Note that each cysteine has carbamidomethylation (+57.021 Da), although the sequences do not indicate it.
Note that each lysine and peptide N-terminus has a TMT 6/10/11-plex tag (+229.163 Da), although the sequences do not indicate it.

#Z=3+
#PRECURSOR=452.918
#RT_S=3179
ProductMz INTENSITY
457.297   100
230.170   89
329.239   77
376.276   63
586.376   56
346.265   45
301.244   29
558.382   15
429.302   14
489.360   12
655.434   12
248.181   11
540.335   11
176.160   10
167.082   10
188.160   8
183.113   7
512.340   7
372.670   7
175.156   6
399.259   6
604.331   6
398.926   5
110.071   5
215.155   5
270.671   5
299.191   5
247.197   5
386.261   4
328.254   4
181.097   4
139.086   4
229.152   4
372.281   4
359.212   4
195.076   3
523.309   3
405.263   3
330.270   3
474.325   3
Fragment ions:
  376.28 y1 +K
  489.36 y2 +L
  329.24 b1 +V
  457.30 b2 +Q
  604.33 b3 +M(ox)
  558.38 y3-H3PO4
  655.43 y4-H3PO4
  540.34 b3-CH4SO
  301.24 a1
  429.30 a2
  230.17 tag ion
Match: VQM(ox)PS(ph)LK (prob. 0.99)
Mods: oxidation on M3 and phosphorylation on S5 | Calculated monoisotopic mass: 1355.7290 Da | Bonds covered: 5 of 6 | From protein: Protein AHNAK2 (AHNAK2, Q8IVF2) | Taxon: Homo sapiens | Residues whose order the peaks leave open: P4-S5

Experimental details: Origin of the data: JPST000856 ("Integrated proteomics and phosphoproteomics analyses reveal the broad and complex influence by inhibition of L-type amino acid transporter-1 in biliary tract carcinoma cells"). Origin (species): Homo sapiens. The digest was prepared with trypsin. What were the spectra measured on? Q Exactive.